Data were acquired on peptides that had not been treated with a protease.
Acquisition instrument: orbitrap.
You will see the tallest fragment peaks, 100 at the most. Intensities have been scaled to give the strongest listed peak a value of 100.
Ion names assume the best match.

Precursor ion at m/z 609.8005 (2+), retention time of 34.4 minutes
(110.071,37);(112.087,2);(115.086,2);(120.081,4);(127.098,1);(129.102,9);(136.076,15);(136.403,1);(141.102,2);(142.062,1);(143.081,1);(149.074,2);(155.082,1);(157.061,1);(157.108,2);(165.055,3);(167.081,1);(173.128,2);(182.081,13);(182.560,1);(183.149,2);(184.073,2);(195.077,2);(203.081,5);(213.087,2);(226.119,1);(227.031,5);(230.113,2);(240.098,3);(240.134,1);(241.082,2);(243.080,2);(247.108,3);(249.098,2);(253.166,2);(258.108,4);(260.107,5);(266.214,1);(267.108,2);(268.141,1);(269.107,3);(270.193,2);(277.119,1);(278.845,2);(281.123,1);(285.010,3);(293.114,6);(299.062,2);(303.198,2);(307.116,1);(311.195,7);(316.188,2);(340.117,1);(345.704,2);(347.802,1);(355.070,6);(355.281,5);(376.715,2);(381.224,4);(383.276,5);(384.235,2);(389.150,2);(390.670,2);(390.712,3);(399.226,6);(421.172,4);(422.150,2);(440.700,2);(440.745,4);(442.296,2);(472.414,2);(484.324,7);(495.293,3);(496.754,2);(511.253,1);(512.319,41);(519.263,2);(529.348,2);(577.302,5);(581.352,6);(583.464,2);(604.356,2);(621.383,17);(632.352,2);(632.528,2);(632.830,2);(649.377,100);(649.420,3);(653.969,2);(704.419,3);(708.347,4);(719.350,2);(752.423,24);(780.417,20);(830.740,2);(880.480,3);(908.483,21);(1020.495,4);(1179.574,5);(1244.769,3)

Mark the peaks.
{"649.38": "b5", "512.32": "b4", "110.07": "imm(H)", "752.42": "a6", "908.48": "b7", "780.42": "b6", "621.38": "a5", "136.08": "imm(Y)", "182.08": "y1", "484.32": "a4", "293.11": "y2-H2O", "260.11": "internal MQ", "383.28": "b3", "355.28": "a3", "421.17": "y3-H2O", "1020.50": "b8-NH3", "258.11": "internal QE", "495.29": "b4-NH3", "240.10": "internal QE-H2O", "880.48": "a7", "390.71": "b6++", "269.11": "internal HM", "267.11": "internal EH", "112.09": "imm(R-NH3)", "389.15": "internal MQE", "632.35": "b5-NH3", "230.11": "internal QE-CO", "270.19": "b2", "253.17": "b2-NH3", "519.26": "b8++", "316.19": "b5-H2O++", "249.10": "internal EH-H2O"}

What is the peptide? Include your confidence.
  RLIEHMQEY (99%)

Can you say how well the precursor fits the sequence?
Calculated m/z 609.8004 implies an error of +0.1 ppm.